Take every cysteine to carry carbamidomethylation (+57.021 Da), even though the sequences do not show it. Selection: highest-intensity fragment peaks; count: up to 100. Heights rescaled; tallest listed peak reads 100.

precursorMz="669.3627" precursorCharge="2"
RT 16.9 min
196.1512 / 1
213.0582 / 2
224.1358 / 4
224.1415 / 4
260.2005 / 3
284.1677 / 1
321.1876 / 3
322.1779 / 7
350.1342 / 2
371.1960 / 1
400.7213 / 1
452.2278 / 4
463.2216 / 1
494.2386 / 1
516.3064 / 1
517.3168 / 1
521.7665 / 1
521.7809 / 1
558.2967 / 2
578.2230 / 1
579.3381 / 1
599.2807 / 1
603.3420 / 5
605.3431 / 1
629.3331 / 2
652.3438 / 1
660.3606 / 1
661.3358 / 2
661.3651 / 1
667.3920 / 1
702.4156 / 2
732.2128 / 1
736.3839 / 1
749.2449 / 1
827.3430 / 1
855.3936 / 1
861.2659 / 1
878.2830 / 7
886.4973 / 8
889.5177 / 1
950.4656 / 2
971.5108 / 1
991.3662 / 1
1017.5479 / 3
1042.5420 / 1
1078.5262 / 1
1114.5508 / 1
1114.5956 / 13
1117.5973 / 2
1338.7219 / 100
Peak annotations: -
Best candidate: unidentified
Precursor neutral mass: 1336.711 Da

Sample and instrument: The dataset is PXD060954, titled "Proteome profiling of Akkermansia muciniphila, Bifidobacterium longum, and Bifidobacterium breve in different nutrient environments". The sample under study is from Akkermansia muciniphila ATCC BAA-835. Sample conditions: strain: ATCC BAA-835; treatment: monoculture; medium: BHI base medium; material: cell pellet; time: 24 h. Proteolytic enzyme: trypsin. For these measurements the instrument was timsTOF Pro.